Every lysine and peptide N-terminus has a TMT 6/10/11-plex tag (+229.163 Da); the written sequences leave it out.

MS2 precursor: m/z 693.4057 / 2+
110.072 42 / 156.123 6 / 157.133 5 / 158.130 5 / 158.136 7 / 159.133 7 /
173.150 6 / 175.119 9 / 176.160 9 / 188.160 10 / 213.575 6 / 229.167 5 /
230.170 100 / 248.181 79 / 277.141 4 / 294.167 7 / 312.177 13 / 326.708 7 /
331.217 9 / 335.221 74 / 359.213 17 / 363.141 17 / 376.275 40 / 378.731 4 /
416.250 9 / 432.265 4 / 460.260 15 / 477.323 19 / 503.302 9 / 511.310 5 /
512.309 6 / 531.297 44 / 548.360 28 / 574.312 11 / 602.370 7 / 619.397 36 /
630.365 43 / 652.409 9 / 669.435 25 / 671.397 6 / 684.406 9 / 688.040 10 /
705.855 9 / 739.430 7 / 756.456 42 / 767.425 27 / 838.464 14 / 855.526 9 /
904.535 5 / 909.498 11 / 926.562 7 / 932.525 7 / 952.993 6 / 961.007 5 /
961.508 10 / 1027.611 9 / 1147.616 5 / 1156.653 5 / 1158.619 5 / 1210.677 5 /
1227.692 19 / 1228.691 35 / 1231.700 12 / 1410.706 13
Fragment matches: 110.072 [Imm-H]; 230.170 [tag ion]; 331.217 [a1]; 359.213 [b1]; 376.275 [y1]; 378.731 [y5(2+)]; 432.265 [a2]; 460.260 [b2]; 477.323 [y2]; 503.302 [a3]; 531.297 [b3]; 548.360 [y3]; 602.370 [y4-NH3]; 619.397 [y4]; 630.365 [b4]; 684.406 [precursor-H2O(2+)]; 739.430 [y5-NH3]; 756.456 [y5]; 767.425 [b5]; 838.464 [b6]; 855.526 [y6]; 909.498 [b7]; 926.562 [y7]; 1027.611 [y8]
Match: ETAVHAATK (confidence 99%)
Mass error: -8.0 ppm; Protein match: EMAP like 1 (EML1, A0A3Q2I5D1); Location: 89-97; Species: Equus caballus

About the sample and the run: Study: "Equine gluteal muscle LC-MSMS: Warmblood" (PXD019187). The biological material was derived from Equus caballus. Snap-frozen gluteal muscle in RIPA buffer; FASP trypsin digest; C18 desalting; TMT10 labelling, pooled; OFFGEL fractionation into 12 fractions; EASY-nLC 1200 C18 nano-LC; Q Exactive HF-X, top 20 HCD. The enzyme used for digestion was trypsin.